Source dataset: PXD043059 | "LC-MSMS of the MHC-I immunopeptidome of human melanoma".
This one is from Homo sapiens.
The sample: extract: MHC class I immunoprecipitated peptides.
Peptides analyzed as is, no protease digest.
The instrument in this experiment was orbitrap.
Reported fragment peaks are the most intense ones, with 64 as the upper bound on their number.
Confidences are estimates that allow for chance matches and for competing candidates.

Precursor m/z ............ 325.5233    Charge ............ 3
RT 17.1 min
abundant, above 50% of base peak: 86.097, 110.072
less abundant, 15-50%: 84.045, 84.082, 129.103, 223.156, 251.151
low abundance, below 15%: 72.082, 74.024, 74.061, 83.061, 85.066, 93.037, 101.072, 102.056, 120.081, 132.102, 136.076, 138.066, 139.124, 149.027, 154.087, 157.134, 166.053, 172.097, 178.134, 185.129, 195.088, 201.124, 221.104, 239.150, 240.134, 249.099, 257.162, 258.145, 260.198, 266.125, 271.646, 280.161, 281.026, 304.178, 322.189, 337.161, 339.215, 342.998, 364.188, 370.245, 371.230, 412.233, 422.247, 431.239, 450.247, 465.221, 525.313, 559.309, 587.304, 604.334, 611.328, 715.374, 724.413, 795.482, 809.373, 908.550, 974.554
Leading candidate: HLAQHQKL 60%; else HLAQHQKI 40%
Ions assigned for the first candidate: 132.102 is y1 | 260.198 is y2 | 525.313 is y4 | 724.413 is y6 | 251.151 is b2 | 322.189 is b3 | 450.247 is b4 | 587.304 is b5 | 715.374 is b6 | 370.245 is y3-H2O | 371.230 is y3-NH3 | 304.178 is b3-H2O | 223.156 is a2 | 559.309 is a5 | 974.554 is precursor | 157.134 is internal-LA-CO | 185.129 is internal-LA | 257.162 is internal-QK | 266.125 is internal-QH | 337.161 is internal-AQH | 465.221 is internal-AQHQ | 84.045 is imm(Q-NH3) | 84.082 is imm(K-NH3) | 86.097 is imm(L/I) | 101.072 is imm(Q) | 110.072 is imm(H)